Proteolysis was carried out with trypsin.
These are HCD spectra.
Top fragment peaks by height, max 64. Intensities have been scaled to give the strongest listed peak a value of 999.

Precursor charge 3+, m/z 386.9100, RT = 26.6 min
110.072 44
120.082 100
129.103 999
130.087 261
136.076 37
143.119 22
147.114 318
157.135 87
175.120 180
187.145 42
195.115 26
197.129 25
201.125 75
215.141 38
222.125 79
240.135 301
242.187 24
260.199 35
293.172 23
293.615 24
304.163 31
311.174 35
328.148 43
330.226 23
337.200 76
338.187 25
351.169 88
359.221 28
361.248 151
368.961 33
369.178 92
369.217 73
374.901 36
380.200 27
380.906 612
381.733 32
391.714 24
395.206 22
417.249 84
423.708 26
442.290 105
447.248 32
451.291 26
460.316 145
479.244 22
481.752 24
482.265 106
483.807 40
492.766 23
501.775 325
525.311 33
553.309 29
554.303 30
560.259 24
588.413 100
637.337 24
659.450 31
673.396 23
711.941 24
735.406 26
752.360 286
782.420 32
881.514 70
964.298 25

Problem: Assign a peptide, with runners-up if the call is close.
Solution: EKELAKVTIK
Confidence in the match: 99%

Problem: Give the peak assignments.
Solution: {"y1-H2O": 129.10, "precursor-H2O³⁺": 380.91, "y1": 147.11, "b2-H2O": 240.14, "y1-NH3": 130.09, "y3": 361.25, "y4": 460.32, "b4-H2O": 482.27, "y8-H2O²⁺": 442.29, "y5": 588.41, "b3-H2O": 369.18, "internal VT": 201.13, "b8-H2O": 881.51, "internal TI-CO": 187.15, "internal TI": 215.14, "y2": 260.20, "y6": 659.45, "y8²⁺": 451.29, "internal TI-H2O": 197.13, "y2-H2O": 242.19, "y6²⁺": 330.23}